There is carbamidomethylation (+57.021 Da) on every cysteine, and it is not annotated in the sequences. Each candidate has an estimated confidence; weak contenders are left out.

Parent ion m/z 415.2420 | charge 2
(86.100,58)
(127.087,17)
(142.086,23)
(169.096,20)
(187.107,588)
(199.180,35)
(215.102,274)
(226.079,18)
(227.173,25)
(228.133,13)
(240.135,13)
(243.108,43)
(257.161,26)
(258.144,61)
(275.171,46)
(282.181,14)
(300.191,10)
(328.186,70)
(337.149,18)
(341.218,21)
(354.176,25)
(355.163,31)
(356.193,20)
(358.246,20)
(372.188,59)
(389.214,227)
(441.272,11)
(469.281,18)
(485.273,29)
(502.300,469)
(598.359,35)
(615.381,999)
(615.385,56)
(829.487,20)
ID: DVIINQK (50%) / DVILNQK (50%)
Mass alone cannot separate the I and L versions.
Labelled peaks under the best match:
187.107: a_2
199.180: int. II-CO
215.102: b_2
227.173: int. II
228.133: int. IN
243.108: int. NQ
257.161: y_2-H2O
258.144: y_2-NH3
275.171: y_2
300.191: a_3
328.186: b_3
341.218: int. IIN
356.193: int. INQ
372.188: y_3-NH3
389.214: y_3
441.272: b_4
485.273: y_4-NH3
502.300: y_4
598.359: y_5-NH3
615.381: y_5

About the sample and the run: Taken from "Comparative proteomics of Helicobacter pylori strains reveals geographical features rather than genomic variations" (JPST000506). Bacterial cell lysates digested with trypsin, with phosphopeptide analysis; LC-MS/MS on Q Exactive and TripleTOF 5600 instruments. Sample details: organism: Helicobacter pylori. Enzymatic digestion was performed using trypsin.